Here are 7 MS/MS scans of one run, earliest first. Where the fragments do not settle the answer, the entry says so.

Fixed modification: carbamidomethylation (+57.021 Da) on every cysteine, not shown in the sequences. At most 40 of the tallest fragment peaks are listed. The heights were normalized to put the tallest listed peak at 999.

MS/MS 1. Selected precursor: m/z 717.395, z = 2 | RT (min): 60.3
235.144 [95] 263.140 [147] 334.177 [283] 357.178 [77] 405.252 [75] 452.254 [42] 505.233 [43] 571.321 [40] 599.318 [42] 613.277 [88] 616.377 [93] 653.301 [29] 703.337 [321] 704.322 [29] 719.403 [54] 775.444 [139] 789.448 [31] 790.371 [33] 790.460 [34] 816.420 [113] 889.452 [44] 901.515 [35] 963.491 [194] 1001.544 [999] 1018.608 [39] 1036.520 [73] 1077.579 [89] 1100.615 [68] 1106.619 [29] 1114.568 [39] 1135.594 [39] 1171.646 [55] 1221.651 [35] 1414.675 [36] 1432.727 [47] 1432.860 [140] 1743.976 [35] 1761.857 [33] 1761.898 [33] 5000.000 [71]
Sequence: VYAVPEGTVVFPR
Confidence: very likely, 90%
Labelled peaks:
235.144 [95](a2) 263.140 [147](b2) 334.177 [283](b3) 357.178 [77](n/a) 405.252 [75](n/a) 452.254 [42](n/a) 505.233 [43](n/a) 571.321 [40](n/a) 599.318 [42](n/a) 613.277 [88](n/a) 616.377 [93](n/a) 653.301 [29](n/a) 703.337 [321](n/a) 704.322 [29](n/a) 719.403 [54](n/a) 775.444 [139](y7) 789.448 [31](n/a) 790.371 [33](n/a) 790.460 [34](n/a) 816.420 [113](n/a) 889.452 [44](n/a) 901.515 [35](n/a) 963.491 [194](n/a) 1001.544 [999](y9) 1018.608 [39](n/a) 1036.520 [73](n/a) 1077.579 [89](n/a) 1100.615 [68](y10) 1106.619 [29](n/a) 1114.568 [39](n/a) 1135.594 [39](n/a) 1171.646 [55](y11) 1221.651 [35](n/a) 1414.675 [36](n/a) 1432.727 [47](n/a) 1432.860 [140](n/a) 1743.976 [35](n/a) 1761.857 [33](n/a) 1761.898 [33](n/a) 5000.000 [71](n/a)

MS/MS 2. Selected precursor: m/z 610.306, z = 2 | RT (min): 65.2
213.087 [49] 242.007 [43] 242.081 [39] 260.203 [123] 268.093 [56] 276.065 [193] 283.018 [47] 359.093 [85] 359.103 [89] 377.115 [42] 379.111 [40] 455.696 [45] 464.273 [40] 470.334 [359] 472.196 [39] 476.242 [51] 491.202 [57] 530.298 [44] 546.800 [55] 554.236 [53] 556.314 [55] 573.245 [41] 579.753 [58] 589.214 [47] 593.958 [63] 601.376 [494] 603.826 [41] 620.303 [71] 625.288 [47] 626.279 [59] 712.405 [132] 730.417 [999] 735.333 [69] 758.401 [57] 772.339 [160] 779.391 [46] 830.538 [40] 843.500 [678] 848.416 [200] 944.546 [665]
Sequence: DCTIEMPILK
Confidence: near certain, 99%
Labelled peaks:
213.087 [49](n/a) 242.007 [43](n/a) 242.081 [39](n/a) 260.203 [123](n/a) 268.093 [56](n/a) 276.065 [193](b2) 283.018 [47](n/a) 359.093 [85](n/a) 359.103 [89](b3-H2O) 377.115 [42](b3) 379.111 [40](n/a) 455.696 [45](n/a) 464.273 [40](n/a) 470.334 [359](y4) 472.196 [39](n/a) 476.242 [51](n/a) 491.202 [57](n/a) 530.298 [44](n/a) 546.800 [55](n/a) 554.236 [53](n/a) 556.314 [55](n/a) 573.245 [41](n/a) 579.753 [58](n/a) 589.214 [47](n/a) 593.958 [63](n/a) 601.376 [494](y5) 603.826 [41](n/a) 620.303 [71](n/a) 625.288 [47](n/a) 626.279 [59](n/a) 712.405 [132](y6-H2O) 730.417 [999](y6) 735.333 [69](n/a) 758.401 [57](n/a) 772.339 [160](n/a) 779.391 [46](n/a) 830.538 [40](n/a) 843.500 [678](y7) 848.416 [200](n/a) 944.546 [665](y8)

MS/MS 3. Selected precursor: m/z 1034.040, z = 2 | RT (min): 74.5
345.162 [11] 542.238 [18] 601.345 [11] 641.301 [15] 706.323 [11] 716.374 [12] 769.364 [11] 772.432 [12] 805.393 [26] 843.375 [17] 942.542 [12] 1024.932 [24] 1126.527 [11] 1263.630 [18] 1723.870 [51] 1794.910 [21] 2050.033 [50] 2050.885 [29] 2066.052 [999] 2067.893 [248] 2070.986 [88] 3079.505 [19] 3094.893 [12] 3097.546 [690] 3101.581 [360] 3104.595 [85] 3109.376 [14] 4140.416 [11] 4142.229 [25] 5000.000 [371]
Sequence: HQEFVQELNGILEQNIR
Confidence: very likely, 90%
Labelled peaks:
345.162 [11](n/a) 542.238 [18](b4) 601.345 [11](n/a) 641.301 [15](b5) 706.323 [11](n/a) 716.374 [12](n/a) 769.364 [11](b6) 772.432 [12](y6) 805.393 [26](n/a) 843.375 [17](n/a) 942.542 [12](y8) 1024.932 [24](n/a) 1126.527 [11](n/a) 1263.630 [18](n/a) 1723.870 [51](n/a) 1794.910 [21](n/a) 2050.033 [50](n/a) 2050.885 [29](n/a) 2066.052 [999](n/a) 2067.893 [248](n/a) 2070.986 [88](n/a) 3079.505 [19](n/a) 3094.893 [12](n/a) 3097.546 [690](n/a) 3101.581 [360](n/a) 3104.595 [85](n/a) 3109.376 [14](n/a) 4140.416 [11](n/a) 4142.229 [25](n/a) 5000.000 [371](n/a)

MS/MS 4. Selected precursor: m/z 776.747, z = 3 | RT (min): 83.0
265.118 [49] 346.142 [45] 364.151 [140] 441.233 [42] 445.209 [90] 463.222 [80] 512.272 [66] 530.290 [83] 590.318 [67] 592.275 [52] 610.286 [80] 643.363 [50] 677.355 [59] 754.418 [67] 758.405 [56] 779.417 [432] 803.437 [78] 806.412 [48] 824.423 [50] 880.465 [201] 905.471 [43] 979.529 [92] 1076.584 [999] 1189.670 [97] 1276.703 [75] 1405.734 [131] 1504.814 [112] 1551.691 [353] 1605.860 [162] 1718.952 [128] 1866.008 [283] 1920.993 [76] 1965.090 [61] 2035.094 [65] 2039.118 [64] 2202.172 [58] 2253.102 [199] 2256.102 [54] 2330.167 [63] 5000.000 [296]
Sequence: EYAVFLTVESLPVTPQIEHR
Confidence: near certain, 99%
Labelled peaks:
265.118 [49](a2) 346.142 [45](b3-H2O) 364.151 [140](b3) 441.233 [42](n/a) 445.209 [90](b4-H2O) 463.222 [80](b4) 512.272 [66](n/a) 530.290 [83](y9-NH3^2) 590.318 [67](n/a) 592.275 [52](b5-H2O) 610.286 [80](b5) 643.363 [50](n/a) 677.355 [59](n/a) 754.418 [67](n/a) 758.405 [56](n/a) 779.417 [432](y6) 803.437 [78](y14^2) 806.412 [48](b7-H2O) 824.423 [50](b7) 880.465 [201](y7) 905.471 [43](b8-H2O) 979.529 [92](y8) 1076.584 [999](y9) 1189.670 [97](y10) 1276.703 [75](y11) 1405.734 [131](y12) 1504.814 [112](y13) 1551.691 [353](n/a) 1605.860 [162](y14) 1718.952 [128](y15) 1866.008 [283](y16) 1920.993 [76](n/a) 1965.090 [61](y17) 2035.094 [65](n/a) 2039.118 [64](n/a) 2202.172 [58](n/a) 2253.102 [199](n/a) 2256.102 [54](n/a) 2330.167 [63](n/a) 5000.000 [296](n/a)

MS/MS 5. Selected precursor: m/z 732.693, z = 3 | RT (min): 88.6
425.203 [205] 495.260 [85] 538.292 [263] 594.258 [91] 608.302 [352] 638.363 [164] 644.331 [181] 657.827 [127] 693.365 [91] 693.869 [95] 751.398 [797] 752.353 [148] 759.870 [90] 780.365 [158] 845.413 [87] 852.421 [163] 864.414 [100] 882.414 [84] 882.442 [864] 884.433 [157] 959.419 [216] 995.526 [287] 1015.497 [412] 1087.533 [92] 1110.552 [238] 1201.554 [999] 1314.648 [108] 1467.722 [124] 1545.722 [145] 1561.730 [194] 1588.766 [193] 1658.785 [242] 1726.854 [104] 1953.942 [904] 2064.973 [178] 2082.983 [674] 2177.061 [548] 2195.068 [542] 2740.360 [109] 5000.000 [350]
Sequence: LEEVHPFYADLMNVLYDK
Confidence: near certain, 99%
Labelled peaks:
425.203 [205](y3) 495.260 [85](n/a) 538.292 [263](y4) 594.258 [91](int(PFYAD)) 608.302 [352](b5) 638.363 [164](n/a) 644.331 [181](n/a) 657.827 [127](b11^2) 693.365 [91](n/a) 693.869 [95](n/a) 751.398 [797](y6) 752.353 [148](n/a) 759.870 [90](n/a) 780.365 [158](b13^2) 845.413 [87](n/a) 852.421 [163](b7) 864.414 [100](n/a) 882.414 [84](n/a) 882.442 [864](y7) 884.433 [157](n/a) 959.419 [216](n/a) 995.526 [287](y8) 1015.497 [412](b8) 1087.533 [92](n/a) 1110.552 [238](y9) 1201.554 [999](b10) 1314.648 [108](b11) 1467.722 [124](n/a) 1545.722 [145](n/a) 1561.730 [194](n/a) 1588.766 [193](y13) 1658.785 [242](b14) 1726.854 [104](n/a) 1953.942 [904](y16) 2064.973 [178](y17-H2O) 2082.983 [674](y17) 2177.061 [548](n/a) 2195.068 [542](n/a) 2740.360 [109](n/a) 5000.000 [350](n/a)

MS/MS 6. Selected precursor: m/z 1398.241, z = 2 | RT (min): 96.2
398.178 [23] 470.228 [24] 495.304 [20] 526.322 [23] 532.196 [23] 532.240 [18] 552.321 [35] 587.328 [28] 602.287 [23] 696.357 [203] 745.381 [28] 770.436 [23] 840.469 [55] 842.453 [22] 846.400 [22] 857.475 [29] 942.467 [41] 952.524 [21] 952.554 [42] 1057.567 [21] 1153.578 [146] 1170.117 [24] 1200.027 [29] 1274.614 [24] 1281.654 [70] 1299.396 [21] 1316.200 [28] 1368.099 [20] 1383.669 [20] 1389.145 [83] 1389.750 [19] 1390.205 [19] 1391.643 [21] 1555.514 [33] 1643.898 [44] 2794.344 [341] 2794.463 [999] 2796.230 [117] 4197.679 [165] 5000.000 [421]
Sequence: SGSIIQLASISSWIAQPNFVPYSTTK
Confidence: toss-up, 60%
Other possibilities: other (toss-up, 40%)
Labelled peaks:
398.178 [23](n/a) 470.228 [24](n/a) 495.304 [20](n/a) 526.322 [23](n/a) 532.196 [23](n/a) 532.240 [18](n/a) 552.321 [35](n/a) 587.328 [28](n/a) 602.287 [23](n/a) 696.357 [203](y6) 745.381 [28](n/a) 770.436 [23](b8) 840.469 [55](n/a) 842.453 [22](n/a) 846.400 [22](n/a) 857.475 [29](b9) 942.467 [41](n/a) 952.524 [21](n/a) 952.554 [42](b10-H2O) 1057.567 [21](n/a) 1153.578 [146](y10) 1170.117 [24](n/a) 1200.027 [29](n/a) 1274.614 [24](n/a) 1281.654 [70](y11) 1299.396 [21](n/a) 1316.200 [28](n/a) 1368.099 [20](n/a) 1383.669 [20](n/a) 1389.145 [83](n/a) 1389.750 [19](n/a) 1390.205 [19](n/a) 1391.643 [21](n/a) 1555.514 [33](n/a) 1643.898 [44](n/a) 2794.344 [341](n/a) 2794.463 [999](n/a) 2796.230 [117](n/a) 4197.679 [165](n/a) 5000.000 [421](n/a)

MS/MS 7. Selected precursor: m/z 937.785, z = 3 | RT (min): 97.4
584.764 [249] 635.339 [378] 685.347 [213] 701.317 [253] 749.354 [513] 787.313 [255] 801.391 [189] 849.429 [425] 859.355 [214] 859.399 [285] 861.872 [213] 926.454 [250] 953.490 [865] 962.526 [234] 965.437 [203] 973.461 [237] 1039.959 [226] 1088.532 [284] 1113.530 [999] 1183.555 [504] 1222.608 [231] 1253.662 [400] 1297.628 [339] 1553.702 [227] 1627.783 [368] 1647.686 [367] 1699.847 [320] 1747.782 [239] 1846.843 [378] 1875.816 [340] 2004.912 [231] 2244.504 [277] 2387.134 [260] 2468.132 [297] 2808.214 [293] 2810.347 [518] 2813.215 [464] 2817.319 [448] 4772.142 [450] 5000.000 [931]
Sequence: SNYCYVNATLQSLLACPAFFNVMK
Confidence: toss-up, 60%
Other possibilities: other (toss-up, 40%)
Labelled peaks:
584.764 [249](n/a) 635.339 [378](n/a) 685.347 [213](n/a) 701.317 [253](n/a) 749.354 [513](n/a) 787.313 [255](b6) 801.391 [189](n/a) 849.429 [425](n/a) 859.355 [214](n/a) 859.399 [285](n/a) 861.872 [213](n/a) 926.454 [250](n/a) 953.490 [865](y8) 962.526 [234](n/a) 965.437 [203](n/a) 973.461 [237](n/a) 1039.959 [226](n/a) 1088.532 [284](n/a) 1113.530 [999](y9) 1183.555 [504](n/a) 1222.608 [231](n/a) 1253.662 [400](n/a) 1297.628 [339](y11) 1553.702 [227](n/a) 1627.783 [368](b14) 1647.686 [367](n/a) 1699.847 [320](n/a) 1747.782 [239](n/a) 1846.843 [378](n/a) 1875.816 [340](n/a) 2004.912 [231](n/a) 2244.504 [277](n/a) 2387.134 [260](n/a) 2468.132 [297](n/a) 2808.214 [293](n/a) 2810.347 [518](n/a) 2813.215 [464](n/a) 2817.319 [448](n/a) 4772.142 [450](n/a) 5000.000 [931](n/a)

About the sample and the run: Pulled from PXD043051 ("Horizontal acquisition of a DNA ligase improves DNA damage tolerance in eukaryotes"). The sample material stems from Adineta vaga. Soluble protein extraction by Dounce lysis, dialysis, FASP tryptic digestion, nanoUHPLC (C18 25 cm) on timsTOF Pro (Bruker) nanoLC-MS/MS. Sample conditions: material: whole animal soluble protein extract. Digestion enzyme: trypsin. Instrument of acquisition: timsTOF Pro.